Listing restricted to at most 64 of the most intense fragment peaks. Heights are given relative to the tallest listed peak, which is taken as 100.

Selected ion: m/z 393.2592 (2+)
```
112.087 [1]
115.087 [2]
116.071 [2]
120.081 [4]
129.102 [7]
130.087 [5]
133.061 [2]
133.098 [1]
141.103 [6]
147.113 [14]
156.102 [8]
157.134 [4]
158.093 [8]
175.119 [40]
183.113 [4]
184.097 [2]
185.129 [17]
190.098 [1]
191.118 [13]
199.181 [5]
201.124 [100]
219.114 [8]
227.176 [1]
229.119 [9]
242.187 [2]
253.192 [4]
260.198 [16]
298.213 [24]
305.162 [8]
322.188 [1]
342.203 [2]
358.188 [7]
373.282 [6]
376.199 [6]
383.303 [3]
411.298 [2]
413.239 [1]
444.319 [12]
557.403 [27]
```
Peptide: DILALIK (85%) / DLIALLK (10%)
Molecular formula: C37H68N8O10; Theoretical neutral mass: 784.5058 Da; Precursor error: -2.5 ppm; Bonds covered: 5 of 6; Measured neutral mass: 784.504 Da
Interpreted peaks for the first candidate:
129.102: y1-H2O
130.087: y1-NH3
147.113: y1
157.134: int. LA-CO
185.129: int. LA
199.181: int. IL-CO
201.124: a2
227.176: int. IL
229.119: b2
242.187: y2-H2O
260.198: y2
298.213: int. ILA
342.203: b3
373.282: y3
411.298: int. ILAL
413.239: b4
444.319: y4
557.403: y5

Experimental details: The sample analysed here came from Triticum aestivum. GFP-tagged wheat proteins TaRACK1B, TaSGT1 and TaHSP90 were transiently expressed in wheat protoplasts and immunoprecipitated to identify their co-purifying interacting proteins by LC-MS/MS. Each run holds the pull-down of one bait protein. Protoplasts harvested 16 h after transfection, lysed, immunoprecipitated on beads, glycine elution; SDS lysis, overnight trypsin digestion, C18 desalting; nanoLC (Easy nLC) Q Exactive LC-MS/MS, data-dependent acquisition. Conditions of this sample: material: protoplasts; genotype: transient expression of TaSGT1-GFP; treatment: bait TaSGT1-GFP; time: 16 h after transfection; extract: immunoprecipitation eluate. The digesting enzyme was trypsin. Precursors were fragmented using HCD.